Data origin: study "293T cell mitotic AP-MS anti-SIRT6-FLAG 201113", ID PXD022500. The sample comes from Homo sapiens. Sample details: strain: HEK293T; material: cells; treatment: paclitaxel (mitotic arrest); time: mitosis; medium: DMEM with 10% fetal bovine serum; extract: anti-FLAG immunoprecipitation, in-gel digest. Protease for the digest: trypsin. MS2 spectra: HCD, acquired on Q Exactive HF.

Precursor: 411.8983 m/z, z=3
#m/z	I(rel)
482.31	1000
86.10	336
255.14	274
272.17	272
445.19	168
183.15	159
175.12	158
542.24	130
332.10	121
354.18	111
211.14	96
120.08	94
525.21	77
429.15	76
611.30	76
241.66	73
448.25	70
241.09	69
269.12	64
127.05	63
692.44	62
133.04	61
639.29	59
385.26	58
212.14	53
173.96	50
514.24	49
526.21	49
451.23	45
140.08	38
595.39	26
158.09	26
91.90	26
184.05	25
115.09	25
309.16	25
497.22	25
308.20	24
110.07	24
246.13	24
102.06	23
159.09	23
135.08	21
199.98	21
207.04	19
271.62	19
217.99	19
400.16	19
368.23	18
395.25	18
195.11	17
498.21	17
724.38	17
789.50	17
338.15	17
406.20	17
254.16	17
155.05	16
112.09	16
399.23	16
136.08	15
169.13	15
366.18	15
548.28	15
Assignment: GNC[Carbamidomethyl]LPPLPLPR
Assignment confidence: 0.99
Precursor error: +2.5 ppm
Share of listed intensity explained: 73%
Cleavages seen: 8 of 10
From protein: Large ribosomal subunit protein bL17m (MRPL17, Q9NRX2)
Neutral mass: 1232.673 Da
Residues the ladder does not order: G1-C3
Identified fragments: 86.10 -> imm(L/I) | 112.09 -> imm(R-17) | 133.04 -> imm(C(cam)) | 155.05 -> b2-17 | 158.09 -> y1-17 | 175.12 -> y1 | 183.15 -> internal LP-28 | 195.11 -> internal PP | 211.14 -> internal LP | 241.66 -> y4^2 | 254.16 -> y2-18 | 255.14 -> y2-17 | 272.17 -> y2 | 308.20 -> internal LPP | 332.10 -> b3 | 368.23 -> y3-17 | 385.26 -> y3 | 395.25 -> y7^2 | 445.19 -> b4 | 482.31 -> y4 | 514.24 -> a5 | 525.21 -> b5-17 | 542.24 -> b5 | 595.39 -> y5 | 611.30 -> a6 | 639.29 -> b6 | 692.44 -> y6 | 789.50 -> y7